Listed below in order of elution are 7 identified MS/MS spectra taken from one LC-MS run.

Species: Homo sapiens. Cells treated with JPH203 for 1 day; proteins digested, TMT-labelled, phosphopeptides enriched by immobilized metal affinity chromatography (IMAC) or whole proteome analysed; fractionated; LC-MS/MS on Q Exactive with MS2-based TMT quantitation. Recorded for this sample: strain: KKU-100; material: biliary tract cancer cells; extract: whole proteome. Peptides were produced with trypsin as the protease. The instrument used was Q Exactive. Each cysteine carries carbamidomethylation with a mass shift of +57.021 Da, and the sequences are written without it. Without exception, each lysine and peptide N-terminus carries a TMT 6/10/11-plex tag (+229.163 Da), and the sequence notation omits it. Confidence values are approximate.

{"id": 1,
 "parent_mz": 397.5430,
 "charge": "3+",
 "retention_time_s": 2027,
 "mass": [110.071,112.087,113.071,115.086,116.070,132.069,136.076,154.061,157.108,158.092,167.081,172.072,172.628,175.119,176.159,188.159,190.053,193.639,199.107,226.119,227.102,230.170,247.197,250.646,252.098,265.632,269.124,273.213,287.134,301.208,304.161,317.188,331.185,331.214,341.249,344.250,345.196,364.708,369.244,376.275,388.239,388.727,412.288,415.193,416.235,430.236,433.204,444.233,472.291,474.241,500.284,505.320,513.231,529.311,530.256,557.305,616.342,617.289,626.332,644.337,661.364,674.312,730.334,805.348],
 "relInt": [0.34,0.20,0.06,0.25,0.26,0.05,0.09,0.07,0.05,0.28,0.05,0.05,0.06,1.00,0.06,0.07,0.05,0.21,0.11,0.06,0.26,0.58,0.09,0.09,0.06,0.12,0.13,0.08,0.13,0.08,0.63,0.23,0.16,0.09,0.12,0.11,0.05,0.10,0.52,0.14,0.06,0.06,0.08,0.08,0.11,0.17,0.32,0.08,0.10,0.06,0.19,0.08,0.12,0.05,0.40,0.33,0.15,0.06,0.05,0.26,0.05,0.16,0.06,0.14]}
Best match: RMGSPEER
Confidence in the match: 99%
Fragment assignments:
112.087  imm. R-NH3
157.108  y1-H2O
158.092  y1-NH3
175.119  y1
193.639  b1 2+
199.107  internal-PE-CO
227.102  internal-PE
230.170  tag ion
250.646  b2-NH3 2+
265.632  y4 2+
287.134  y2-NH3
304.161  y2
331.185  b4 2+
415.193  y3-H2O
433.204  y3
444.233  b6 2+
500.284  b2-NH3
513.231  y4-NH3
530.256  y4
557.305  b3-NH3
617.289  y5
644.337  b4-NH3
661.364  b4
674.312  y6
805.348  y7

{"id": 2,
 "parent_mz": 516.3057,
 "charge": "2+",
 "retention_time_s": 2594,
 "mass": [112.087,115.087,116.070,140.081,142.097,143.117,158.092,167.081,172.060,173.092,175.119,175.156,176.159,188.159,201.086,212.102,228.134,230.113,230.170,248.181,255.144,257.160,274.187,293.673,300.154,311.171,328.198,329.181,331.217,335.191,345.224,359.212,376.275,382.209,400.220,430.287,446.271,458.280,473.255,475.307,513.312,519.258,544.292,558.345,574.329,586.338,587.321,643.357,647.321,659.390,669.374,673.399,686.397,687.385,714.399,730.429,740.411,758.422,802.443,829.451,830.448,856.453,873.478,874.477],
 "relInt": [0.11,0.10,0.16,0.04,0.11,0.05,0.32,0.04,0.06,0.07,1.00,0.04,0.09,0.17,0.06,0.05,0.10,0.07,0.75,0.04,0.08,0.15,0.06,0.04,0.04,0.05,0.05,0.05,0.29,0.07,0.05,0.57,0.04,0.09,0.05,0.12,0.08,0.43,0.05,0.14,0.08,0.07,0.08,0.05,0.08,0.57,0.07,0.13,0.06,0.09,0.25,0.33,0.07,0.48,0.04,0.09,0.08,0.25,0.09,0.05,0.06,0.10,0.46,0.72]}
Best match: EVQTAVR
Confidence in the match: 99%
Fragment assignments:
112.087  imm. R-NH3
158.092  y1-NH3
173.092  internal-TA
175.119  y1
212.102  internal-QT-H2O
228.134  internal-VQ
230.113  internal-QT
230.170  tag ion
257.160  y2-NH3
274.187  y2
311.171  internal-VQT-H2O
328.198  y3-NH3
329.181  internal-VQT
331.217  a1
345.224  y3
359.212  b1
400.220  internal-VQTA
430.287  a2
446.271  y4
458.280  b2
558.345  a3
574.329  y5
586.338  b3
659.390  a4
669.374  b4-H2O
673.399  y6
687.385  b4
730.429  a5
740.411  b5-H2O
758.422  b5

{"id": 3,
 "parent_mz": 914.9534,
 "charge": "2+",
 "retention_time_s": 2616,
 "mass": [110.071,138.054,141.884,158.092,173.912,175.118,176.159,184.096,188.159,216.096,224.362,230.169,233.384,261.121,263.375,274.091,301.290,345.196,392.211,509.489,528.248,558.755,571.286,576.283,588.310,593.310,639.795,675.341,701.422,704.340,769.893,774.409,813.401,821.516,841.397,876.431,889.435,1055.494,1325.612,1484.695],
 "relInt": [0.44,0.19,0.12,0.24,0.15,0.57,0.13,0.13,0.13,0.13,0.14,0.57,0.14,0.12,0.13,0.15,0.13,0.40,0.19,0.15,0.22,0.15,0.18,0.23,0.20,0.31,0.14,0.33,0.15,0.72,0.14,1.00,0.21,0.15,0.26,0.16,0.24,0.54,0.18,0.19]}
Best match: DSSGQHVDVSPTSQR
Confidence in the match: 99%
Fragment assignments:
110.071  imm. H
158.092  y1-NH3
175.118  y1
216.096  internal-SQ
230.169  tag ion
345.196  b1
528.248  b8 2+
571.286  y5-NH3
576.283  b4
588.310  y5
675.341  y6
704.340  b5
774.409  y7
813.401  a6
841.397  b6
889.435  y8
1055.494  b8
1484.695  y14

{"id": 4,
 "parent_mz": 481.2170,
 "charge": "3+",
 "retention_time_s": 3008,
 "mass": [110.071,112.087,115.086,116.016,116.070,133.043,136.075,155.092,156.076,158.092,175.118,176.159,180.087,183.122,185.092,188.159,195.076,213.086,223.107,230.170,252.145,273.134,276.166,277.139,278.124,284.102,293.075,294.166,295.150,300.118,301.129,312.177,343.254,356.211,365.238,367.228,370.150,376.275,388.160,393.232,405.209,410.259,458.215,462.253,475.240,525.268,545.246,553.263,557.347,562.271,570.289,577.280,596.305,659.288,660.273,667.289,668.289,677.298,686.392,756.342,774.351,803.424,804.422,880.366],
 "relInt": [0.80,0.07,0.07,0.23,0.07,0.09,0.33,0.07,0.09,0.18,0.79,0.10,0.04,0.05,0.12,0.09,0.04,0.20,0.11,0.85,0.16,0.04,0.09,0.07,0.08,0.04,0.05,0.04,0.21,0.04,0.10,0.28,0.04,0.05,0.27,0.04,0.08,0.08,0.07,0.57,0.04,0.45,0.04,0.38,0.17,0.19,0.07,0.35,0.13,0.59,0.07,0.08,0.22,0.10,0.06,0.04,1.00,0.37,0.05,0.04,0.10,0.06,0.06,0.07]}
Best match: YCDPDSYHR
Confidence in the match: 99%
Fragment assignments:
110.071  imm. H
112.087  imm. R-NH3
133.043  imm. C(cam)
136.075  imm. Y
158.092  y1-NH3
175.118  y1
185.092  internal-DP-CO
213.086  internal-DP
230.170  tag ion
273.134  internal-YH-CO
294.166  y2-H2O
295.150  y2-NH3
300.118  internal-PDS
301.129  internal-YH
312.177  y2
365.238  a1
370.150  internal-SYH-H2O
388.160  internal-SYH
393.232  b1
458.215  y3-NH3
475.240  y3
525.268  a2
545.246  y4-NH3
553.263  b2
562.271  y4
659.288  y5-H2O
660.273  y5-NH3
668.289  b3
677.298  y5
756.342  y6-H2O
774.351  y6
880.366  b5

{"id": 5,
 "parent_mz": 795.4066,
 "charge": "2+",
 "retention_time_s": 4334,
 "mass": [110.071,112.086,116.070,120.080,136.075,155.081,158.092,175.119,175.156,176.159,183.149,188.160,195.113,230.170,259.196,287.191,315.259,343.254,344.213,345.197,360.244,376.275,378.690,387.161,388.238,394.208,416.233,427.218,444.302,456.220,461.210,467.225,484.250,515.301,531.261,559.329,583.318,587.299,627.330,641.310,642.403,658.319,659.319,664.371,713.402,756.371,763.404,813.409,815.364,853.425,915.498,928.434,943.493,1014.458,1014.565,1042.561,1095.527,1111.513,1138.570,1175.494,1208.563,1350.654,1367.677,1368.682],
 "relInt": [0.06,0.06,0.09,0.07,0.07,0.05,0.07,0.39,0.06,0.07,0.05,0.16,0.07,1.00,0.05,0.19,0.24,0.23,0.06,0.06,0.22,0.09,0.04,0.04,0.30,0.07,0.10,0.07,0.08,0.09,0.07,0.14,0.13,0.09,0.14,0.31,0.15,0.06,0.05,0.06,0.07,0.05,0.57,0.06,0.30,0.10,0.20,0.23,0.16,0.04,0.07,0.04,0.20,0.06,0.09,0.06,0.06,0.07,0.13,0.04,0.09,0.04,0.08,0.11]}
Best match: GTPLDTEVPM[+15.9949]ER
Confidence in the match: 99%
Fragment assignments:
112.086  imm. R-NH3
158.092  y1-NH3
175.119  y1
230.170  tag ion
259.196  a1
287.191  b1
360.244  a2
388.238  b2
427.218  internal-TPLD
484.250  y4-CH4SO
583.318  y5-CH4SO
713.402  b5
763.404  p-CH4SO 2+
813.409  y7-CH4SO
915.498  a7
928.434  y8-CH4SO
943.493  b7
1014.565  a8
1042.561  b8
1138.570  y10-CH4SO

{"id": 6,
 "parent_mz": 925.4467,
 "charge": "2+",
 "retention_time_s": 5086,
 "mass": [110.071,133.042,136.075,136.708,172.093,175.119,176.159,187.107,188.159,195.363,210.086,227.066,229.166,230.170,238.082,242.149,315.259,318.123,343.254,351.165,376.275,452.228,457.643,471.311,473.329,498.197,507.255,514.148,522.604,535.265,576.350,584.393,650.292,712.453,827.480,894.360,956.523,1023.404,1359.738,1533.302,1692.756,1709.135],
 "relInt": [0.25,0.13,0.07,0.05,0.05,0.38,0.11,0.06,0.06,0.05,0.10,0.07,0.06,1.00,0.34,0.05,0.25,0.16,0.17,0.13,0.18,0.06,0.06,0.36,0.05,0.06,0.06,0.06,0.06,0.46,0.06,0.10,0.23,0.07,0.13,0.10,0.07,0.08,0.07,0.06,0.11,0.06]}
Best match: LQLQDEEDDSLCR
Confidence in the match: 99%
Fragment assignments:
133.042  imm. C(cam)
175.119  y1
230.170  tag ion
242.149  internal-QL
315.259  a1
318.123  y2-NH3
343.254  b1
471.311  b2
535.265  y4
584.393  b3
650.292  y5
712.453  b4
827.480  b5
894.360  y7
956.523  b6
1023.404  y8

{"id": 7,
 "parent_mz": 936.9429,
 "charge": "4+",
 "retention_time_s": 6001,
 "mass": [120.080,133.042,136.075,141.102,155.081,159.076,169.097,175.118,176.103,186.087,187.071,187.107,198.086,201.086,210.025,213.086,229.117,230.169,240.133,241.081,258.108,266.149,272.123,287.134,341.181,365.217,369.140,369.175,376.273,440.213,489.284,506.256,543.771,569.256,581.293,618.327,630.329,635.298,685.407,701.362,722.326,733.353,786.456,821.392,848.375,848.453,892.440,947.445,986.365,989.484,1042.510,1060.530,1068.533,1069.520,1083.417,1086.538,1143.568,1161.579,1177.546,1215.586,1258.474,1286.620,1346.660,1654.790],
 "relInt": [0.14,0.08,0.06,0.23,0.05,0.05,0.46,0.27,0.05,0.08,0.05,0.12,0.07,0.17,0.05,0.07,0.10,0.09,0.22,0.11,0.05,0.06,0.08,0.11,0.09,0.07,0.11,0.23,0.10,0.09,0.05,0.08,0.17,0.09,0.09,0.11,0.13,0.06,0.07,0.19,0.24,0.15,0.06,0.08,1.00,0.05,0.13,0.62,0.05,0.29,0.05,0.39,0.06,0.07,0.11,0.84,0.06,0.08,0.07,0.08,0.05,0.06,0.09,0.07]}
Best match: GTTEDDVLTGQVEEQCVPAAEAEPPAVSETTER
Confidence in the match: 99%
Fragment assignments:
133.042  imm. C(cam)
141.102  internal-PA-CO
159.076  internal-TG
169.097  internal-PA
175.118  y1
186.087  internal-GQ
187.107  internal-VS
201.086  internal-AE
229.117  internal-VE
230.169  tag ion
240.133  internal-PAA
258.108  internal-EQ
266.149  internal-PPA
272.123  internal-AAE
287.134  y2-NH3
365.217  internal-PPAV
369.175  internal-PAAE
440.213  internal-PAAEA
489.284  b3
506.256  y4
543.771  y10 2+
569.256  internal-PAAEAE
581.293  internal-PPAVSE
618.327  b4
635.298  y5
722.326  y6
733.353  b5
821.392  y7
848.375  b6
892.440  y8
947.445  b7
989.484  y9
1042.510  b8-H2O
1060.530  b8
1068.533  y10-H2O
1069.520  y10-NH3
1086.538  y10
1143.568  b9-H2O
1161.579  b9
1215.586  y11
1286.620  y12
1346.660  b11
1654.790  y16